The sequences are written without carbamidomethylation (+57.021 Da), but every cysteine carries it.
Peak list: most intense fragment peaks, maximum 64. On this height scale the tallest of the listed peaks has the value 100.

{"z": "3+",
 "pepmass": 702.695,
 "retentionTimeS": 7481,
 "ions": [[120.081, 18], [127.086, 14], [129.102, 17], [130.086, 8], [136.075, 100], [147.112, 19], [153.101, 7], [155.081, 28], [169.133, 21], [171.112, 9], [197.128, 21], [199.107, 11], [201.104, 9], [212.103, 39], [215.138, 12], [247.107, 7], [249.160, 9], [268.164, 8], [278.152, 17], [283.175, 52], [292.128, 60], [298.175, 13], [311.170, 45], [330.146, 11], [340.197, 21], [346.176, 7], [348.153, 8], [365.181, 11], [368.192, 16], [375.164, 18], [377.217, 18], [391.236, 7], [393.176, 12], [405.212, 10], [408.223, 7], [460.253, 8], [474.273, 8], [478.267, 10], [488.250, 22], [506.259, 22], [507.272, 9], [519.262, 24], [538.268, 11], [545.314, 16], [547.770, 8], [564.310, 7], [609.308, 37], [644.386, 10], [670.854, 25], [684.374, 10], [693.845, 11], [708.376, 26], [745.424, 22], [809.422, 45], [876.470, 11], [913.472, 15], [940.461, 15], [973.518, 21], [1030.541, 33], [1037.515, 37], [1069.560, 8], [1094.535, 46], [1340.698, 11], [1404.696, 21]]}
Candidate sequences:
1. AGYITPVPGGVGPMTVAM(ox)LMK	99%
Elemental formula: C94H156N22O26S3 | Share of listed intensity explained: 79% | Backbone bonds with an ion: 15 of 20 | Protein: Bifunctional methylenetetrahydrofolate dehydrogenase/cyclohydrolase, mitochondrial (MTHFD2, P13995) | Protein positions: 302-322 | Species: Homo sapiens | Precursor neutral mass: 2105.063 Da
Matched peaks:
127.09 internal-PG-CO
129.10 y(1)-H2O
130.09 y(1)-NH3
136.08 immonium Y
147.11 y(1)
155.08 internal-PG
169.13 internal-PV-CO
171.11 internal-VA
197.13 internal-PV
199.11 internal-TP
212.10 internal-PGG
215.14 internal-IT
278.15 y(2)
292.13 b(3)
298.18 internal-TPV
311.17 internal-VPGG
330.15 internal-PMT
346.18 y(6)-NH3^2+
368.19 internal-PGGVG
377.22 a(4)
391.24 y(3)
405.21 b(4)
408.22 internal-PVPGG
474.27 y(4)-CH4SO
478.27 a(5)
488.25 b(5)-H2O
506.26 b(5)
519.26 y(9)^2+
538.27 y(4)
547.77 y(10)^2+
609.31 y(5)
684.37 b(7)-H2O
693.85 y(14)-H2O^2+
708.38 y(6)
745.42 y(7)-CH4SO
809.42 y(7)
876.47 y(8)-CH4SO
913.47 b(10)
940.46 y(8)
973.52 y(9)-CH4SO
1030.54 y(10)-CH4SO
1037.52 y(9)
1069.56 b(12)
1094.54 y(10)
1340.70 y(14)-CH4SO
1404.70 y(14)

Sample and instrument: The sample is from Homo sapiens. Experimental condition: run type: fraction series; strain: HEK293; material: cells; dose: 1 mg peptide; fraction: 06. Digestion enzyme: trypsin. Acquired with HCD fragmentation.